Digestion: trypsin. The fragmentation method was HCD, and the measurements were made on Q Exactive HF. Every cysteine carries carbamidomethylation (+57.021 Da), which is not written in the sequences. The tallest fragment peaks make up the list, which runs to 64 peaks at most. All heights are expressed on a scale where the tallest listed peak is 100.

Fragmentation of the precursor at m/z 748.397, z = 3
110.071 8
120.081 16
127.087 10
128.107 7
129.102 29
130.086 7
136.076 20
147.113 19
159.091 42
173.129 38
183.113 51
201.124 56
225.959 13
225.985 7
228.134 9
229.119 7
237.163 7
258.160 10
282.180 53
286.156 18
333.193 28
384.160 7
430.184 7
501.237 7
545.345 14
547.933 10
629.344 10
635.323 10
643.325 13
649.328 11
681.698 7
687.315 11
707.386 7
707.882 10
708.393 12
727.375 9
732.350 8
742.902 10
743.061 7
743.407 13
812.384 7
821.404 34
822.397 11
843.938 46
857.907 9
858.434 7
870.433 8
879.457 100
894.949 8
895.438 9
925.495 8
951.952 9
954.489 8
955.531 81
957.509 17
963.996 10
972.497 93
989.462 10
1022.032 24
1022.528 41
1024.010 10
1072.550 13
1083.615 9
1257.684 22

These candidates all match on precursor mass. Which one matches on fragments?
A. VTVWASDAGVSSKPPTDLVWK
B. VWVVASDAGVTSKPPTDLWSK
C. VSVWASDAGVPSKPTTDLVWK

It is A, VTVWASDAGVSSKPPTDLVWK.

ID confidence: 0.99
Marked peaks: y1-H2O (129.102) | y1-NH3 (130.086) | y1 (147.113) | imm W (159.091) | a2 (173.129) | b2-H2O (183.113) | b2 (201.124) | int. AGV (228.134) | int. DL (229.119) | int. VW-CO (258.160) | b3-H2O (282.180) | int. VW (286.156) | y2 (333.193) | y4 (545.345) | y11++ (629.344) | y13++ (707.386) | y13++ M+1 (707.882) | y14++ (742.902) | y6-H2O (743.407) | b8-H2O (812.384) | y16++ (843.938) | y17++ (879.457) | y8 (955.531) | y18-NH3++ (963.996) | y18++ (972.497) | y19++ (1022.032) | y19++ M+1 (1022.528) | y20++ (1072.550) | y9 (1083.615) | y11 (1257.684)